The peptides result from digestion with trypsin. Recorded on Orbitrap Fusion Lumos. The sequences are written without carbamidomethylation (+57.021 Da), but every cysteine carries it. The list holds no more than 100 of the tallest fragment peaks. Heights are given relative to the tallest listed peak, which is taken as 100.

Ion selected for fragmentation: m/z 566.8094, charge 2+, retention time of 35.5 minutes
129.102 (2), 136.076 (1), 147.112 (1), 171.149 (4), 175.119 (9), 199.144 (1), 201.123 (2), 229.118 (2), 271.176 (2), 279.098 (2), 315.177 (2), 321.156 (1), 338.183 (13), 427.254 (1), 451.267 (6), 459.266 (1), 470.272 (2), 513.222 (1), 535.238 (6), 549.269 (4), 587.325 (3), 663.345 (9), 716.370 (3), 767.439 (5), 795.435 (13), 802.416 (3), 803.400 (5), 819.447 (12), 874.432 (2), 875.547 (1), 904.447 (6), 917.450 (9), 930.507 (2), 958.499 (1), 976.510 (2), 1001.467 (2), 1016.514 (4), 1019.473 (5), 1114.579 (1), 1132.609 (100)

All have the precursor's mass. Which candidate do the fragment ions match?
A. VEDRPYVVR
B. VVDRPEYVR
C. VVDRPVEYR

VVDRPVEYR, labeled C.

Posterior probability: 0.99
Ions assigned:
ion	m/z
y1	175.119
y2	338.183
y5	663.345
y6	819.447
b2	199.144
b4	470.272
b7	795.435
b8	958.499
y2-NH3	321.156
y4-NH3	549.269
y6-NH3	802.416
y7-NH3	917.450
y8-NH3	1016.514
a2	171.149
a7	767.439
a8	930.507
precursor	1132.609
imm Y	136.076